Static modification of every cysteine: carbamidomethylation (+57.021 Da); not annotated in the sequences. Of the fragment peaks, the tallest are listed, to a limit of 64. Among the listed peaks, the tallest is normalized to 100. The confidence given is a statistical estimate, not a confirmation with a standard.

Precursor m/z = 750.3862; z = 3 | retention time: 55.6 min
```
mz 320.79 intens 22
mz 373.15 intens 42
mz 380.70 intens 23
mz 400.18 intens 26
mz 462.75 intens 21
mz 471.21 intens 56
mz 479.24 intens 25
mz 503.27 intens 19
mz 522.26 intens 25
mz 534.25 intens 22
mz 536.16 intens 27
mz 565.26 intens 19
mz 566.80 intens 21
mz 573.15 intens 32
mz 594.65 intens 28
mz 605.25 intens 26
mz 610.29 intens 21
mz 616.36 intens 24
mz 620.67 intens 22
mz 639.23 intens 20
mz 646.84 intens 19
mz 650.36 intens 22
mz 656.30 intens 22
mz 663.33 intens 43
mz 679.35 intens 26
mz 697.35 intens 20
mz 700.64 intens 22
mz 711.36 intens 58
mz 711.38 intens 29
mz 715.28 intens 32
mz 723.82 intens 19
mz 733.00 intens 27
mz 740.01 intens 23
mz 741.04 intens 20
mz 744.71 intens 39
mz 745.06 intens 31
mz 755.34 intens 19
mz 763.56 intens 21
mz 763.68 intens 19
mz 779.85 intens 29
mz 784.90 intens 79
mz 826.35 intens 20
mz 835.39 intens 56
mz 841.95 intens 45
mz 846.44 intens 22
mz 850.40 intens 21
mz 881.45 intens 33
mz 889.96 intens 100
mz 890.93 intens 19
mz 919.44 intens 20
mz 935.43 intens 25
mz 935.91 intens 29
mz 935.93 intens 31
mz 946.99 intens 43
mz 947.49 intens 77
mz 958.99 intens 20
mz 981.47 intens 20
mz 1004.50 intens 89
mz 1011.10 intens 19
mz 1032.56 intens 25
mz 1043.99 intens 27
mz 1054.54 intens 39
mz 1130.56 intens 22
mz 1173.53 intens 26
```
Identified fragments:
503.27	y5
616.36	y6
1130.56	y11
711.38	y13 2+
784.90	y14 2+
889.96	y16 2+
946.99	y17 2+
1004.50	y18 2+
471.21	b5
958.99	b18 2+
881.45	y16-NH3 2+
663.33	b7-H2O
744.71	parent-NH3 3+
400.18	int. AVDN
947.49	y17 2+ M+1
Interpretation: AAVDNPIFYKPNTAMLLGDAK [fairly high]
Monoisotopic mass: 2248.1562 Da | Mass error: -8.6 ppm | Explained intensity: 36% | Cleavages seen: 9 of 20 | Precursor neutral mass: 2248.137 Da | Order taken from the database: A1-V3, P6-I7, Y9-K10, P11-M15, L17-G18, D19-K21

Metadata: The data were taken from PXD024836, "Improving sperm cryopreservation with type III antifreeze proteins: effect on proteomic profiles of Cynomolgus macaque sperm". Washed sperm were sonicated in lysis buffer, and protein was quantified by BCA and digested with trypsin. Peptides were separated on a 25 cm C18 column with a nanoElute UHPLC and analysed label-free on a timsTOF Pro in PASEF mode. Recorded for this sample: organism: Macaca fascicularis; material: sperm. The protein sample was treated with trypsin for digestion. The experiment used timsTOF Pro as its mass spectrometer.